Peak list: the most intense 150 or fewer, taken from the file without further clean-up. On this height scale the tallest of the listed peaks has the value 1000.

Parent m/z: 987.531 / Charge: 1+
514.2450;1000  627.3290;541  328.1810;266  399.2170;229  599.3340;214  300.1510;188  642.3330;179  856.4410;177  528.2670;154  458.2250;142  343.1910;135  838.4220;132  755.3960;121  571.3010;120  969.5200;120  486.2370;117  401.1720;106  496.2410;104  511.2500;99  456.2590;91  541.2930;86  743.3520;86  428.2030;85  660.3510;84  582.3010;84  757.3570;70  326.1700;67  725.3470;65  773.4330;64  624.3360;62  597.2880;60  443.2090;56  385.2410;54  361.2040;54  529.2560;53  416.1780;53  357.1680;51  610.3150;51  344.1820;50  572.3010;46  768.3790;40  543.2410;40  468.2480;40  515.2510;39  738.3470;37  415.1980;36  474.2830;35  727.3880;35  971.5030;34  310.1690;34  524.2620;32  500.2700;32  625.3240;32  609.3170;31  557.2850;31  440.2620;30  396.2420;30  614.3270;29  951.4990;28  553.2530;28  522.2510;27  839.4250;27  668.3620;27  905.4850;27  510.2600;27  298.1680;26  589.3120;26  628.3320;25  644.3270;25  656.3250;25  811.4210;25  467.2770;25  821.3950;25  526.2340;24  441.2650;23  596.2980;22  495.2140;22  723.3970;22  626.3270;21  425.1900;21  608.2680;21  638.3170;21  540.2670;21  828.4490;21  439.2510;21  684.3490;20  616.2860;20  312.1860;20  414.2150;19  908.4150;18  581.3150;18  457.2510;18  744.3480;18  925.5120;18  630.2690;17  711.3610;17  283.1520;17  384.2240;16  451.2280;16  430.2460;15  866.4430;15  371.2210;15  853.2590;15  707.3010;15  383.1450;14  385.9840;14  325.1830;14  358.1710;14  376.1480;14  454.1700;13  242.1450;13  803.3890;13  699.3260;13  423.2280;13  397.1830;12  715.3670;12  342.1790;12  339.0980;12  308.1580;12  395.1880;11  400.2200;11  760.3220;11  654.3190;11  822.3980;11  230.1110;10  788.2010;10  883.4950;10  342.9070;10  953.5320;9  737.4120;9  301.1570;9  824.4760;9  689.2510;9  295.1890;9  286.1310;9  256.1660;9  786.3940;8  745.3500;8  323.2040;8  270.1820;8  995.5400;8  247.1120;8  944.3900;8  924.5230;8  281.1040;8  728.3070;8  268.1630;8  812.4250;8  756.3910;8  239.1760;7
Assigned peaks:
mz,ion
361.2040,y3 +QTI
474.2830,y4 +I
589.3120,y5 +D
660.3510,y6 +A
773.4330,y7 +I
328.1810,b3 +DVI
399.2170,b4 +A
514.2450,b5 +D
627.3290,b6 +I
755.3960,b7 +Q
856.4410,b8 +T
343.1910,y3-H2O
457.2510,y4-NH3
571.3010,y5-H2O
642.3330,y6-H2O
496.2410,b5-H2O
609.3170,b6-H2O
738.3470,b7-NH3
838.4220,b8-H2O
371.2210,a4
599.3340,a6
727.3880,a7
969.5200,parent-H2O
230.1110,internal QT
242.1450,internal IQ
300.1510,internal IAD
357.1680,internal DIQ
428.2030,internal ADIQ
458.2250,internal DIQT
301.1570,internal IAD+i
358.1710,internal DIQ+i
400.2200,b4+i
515.2510,b5+i
572.3010,y5-H2O+i
628.3320,b6+i
756.3910,b7+i
839.4250,b8-H2O+i
Proposed peptide: DVIADIQTI (prob. 0.99)
PTMs: none | Molecular formula: C43H74N10O16 | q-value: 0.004 | Taxon: Homo sapiens | Order taken from the database: D1-V2

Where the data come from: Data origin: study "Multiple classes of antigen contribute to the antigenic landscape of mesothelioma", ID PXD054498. The sample comes from Homo sapiens. Sample conditions: material: pleural effusion cells; clinical group: epithelioid malignant pleural mesothelioma; extract: HLA class I peptides (W6/32 immunoprecipitation). Note that the peptides were measured with no protease digestion. Spectra were acquired on Bruker Daltonics timsTOF series.